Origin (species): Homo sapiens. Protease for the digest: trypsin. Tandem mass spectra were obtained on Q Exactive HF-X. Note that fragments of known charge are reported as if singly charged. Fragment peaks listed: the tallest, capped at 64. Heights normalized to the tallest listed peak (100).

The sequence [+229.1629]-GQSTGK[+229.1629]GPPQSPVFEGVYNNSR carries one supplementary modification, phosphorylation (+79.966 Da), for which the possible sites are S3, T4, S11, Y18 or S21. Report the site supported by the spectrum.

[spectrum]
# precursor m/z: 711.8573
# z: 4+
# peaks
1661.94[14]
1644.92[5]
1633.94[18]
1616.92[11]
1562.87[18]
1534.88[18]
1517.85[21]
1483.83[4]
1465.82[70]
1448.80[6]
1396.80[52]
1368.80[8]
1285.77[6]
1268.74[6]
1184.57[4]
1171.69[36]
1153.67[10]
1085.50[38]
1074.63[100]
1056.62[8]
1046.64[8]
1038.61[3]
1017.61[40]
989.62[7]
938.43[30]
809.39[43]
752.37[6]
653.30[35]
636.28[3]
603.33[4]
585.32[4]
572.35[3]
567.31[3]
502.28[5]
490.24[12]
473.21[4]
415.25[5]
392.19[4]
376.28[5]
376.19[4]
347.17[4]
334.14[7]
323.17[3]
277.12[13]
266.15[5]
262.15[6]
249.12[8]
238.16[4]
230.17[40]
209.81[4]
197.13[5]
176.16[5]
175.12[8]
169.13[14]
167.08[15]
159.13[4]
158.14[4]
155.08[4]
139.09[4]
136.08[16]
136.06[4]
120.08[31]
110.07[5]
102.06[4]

It sits on S11: [+229.1629]-GQSTGK[+229.1629]GPPQS[+79.9663]PVFEGVYNNSR. Localization to S11 is in line with b6 at 1017.61, b7 at 1074.63 and b10 at 1396.80; localization to T4 is not. The observation of y5 at 653.30, y7 at 809.39 and y9 at 1085.50 is consistent with S11 and inconsistent with Y18. It is S11, and not S3, that fits b6 at 1017.61, b7 at 1074.63 and b10 at 1396.80.

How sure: very strong
Labelled peaks: 102.06 = immonium E | 120.08 = immonium F | 136.08 = immonium Y | 155.08 = int(GP) | 169.13 = int(PV-CO) | 175.12 = y1 | 197.13 = int(PV) | 230.17 = cleaved tag | 249.12 = int(FE-CO) | 262.15 = y2 | 277.12 = int(FE) | 323.17 = int(PPQ) | 334.14 = int(FEG) | 376.19 = y3 | 415.25 = b2 | 473.21 = y4-NH3 | 490.24 = y4 | 502.28 = b3 | 585.32 = b4-H2O | 603.33 = b4 | 636.28 = y5-NH3 | 653.30 = y5 | 752.37 = y6 | 809.39 = y7 | 938.43 = y8 | 989.62 = a6 | 1017.61 = b6 | 1046.64 = a7 | 1056.62 = b7-H2O | 1074.63 = b7 | 1085.50 = y9 | 1153.67 = b8-H2O | 1171.69 = b8 | 1184.57 = y10 | 1268.74 = b9 | 1368.80 = a10 | 1396.80 = b10 | 1465.82 = b11-H3PO4 | 1562.87 = b12-H3PO4 | 1661.94 = b13-H3PO4